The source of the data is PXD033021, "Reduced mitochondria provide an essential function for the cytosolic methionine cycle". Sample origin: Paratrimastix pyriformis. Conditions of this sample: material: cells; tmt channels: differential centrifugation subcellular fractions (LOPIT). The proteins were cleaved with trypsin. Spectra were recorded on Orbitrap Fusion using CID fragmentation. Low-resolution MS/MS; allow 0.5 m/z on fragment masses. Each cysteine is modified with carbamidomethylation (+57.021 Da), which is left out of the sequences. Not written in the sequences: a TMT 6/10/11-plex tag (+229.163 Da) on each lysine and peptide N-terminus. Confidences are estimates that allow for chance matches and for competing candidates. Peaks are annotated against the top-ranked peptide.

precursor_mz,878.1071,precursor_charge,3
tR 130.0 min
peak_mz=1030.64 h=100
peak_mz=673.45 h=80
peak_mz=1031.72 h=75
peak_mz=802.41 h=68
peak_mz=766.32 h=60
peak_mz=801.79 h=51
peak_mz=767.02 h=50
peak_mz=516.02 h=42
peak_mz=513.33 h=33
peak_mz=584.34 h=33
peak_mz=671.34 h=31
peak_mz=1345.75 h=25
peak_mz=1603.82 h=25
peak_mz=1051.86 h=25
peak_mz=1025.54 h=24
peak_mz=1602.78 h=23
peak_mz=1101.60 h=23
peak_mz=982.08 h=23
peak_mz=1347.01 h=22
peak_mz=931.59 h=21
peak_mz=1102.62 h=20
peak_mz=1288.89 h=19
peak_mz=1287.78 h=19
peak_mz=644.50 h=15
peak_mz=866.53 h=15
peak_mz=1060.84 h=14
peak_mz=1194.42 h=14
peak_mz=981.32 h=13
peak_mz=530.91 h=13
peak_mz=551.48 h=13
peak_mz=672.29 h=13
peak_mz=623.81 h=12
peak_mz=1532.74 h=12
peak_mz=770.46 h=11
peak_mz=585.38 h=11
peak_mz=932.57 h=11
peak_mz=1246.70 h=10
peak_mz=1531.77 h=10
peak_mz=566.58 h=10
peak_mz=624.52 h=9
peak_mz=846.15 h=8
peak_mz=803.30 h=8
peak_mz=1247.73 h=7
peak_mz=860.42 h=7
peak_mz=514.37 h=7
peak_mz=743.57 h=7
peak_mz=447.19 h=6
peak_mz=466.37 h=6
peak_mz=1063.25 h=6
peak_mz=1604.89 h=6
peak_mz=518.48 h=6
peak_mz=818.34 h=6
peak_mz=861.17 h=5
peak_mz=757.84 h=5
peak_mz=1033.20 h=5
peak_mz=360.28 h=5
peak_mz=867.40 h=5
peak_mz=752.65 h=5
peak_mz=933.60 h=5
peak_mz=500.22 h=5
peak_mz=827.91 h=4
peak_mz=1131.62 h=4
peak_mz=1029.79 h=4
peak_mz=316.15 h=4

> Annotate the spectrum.
513.33 [y5+] | 584.34 [y6+] | 671.34 [y7+] | 770.46 [y8+] | 1030.64 [y10+] | 516.02 [y10++] | 1101.60 [y11+] | 551.48 [y11++] | 1287.78 [y12+] | 644.50 [y12++] | 818.34 [b6+] | 931.59 [b7+] | 466.37 [b7++] | 530.91 [b8++] | 1131.62 [b9+] | 1246.70 [b10+] | 623.81 [b10++] | 1345.75 [b11+] | 673.45 [b11++] | 1531.77 [b12+] | 766.32 [b12++] | 1602.78 [b13+] | 801.79 [b13++] | 981.32 [b16++] | 1060.84 [b18++] | 1194.42 [b21++] | 514.37 [y5+ iso1] | 585.38 [y6+ iso1] | 672.29 [y7+ iso1] | 932.57 [b7+ iso1] | 1031.72 [y10+ iso1] | 1102.62 [y11+ iso1] | 1247.73 [b10+ iso1] | 1532.74 [b12+ iso1] | 1603.82 [b13+ iso1]

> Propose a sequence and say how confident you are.
GANECGIEADVWAPYVSAPAVAR, 0.99

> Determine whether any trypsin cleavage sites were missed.
There are none.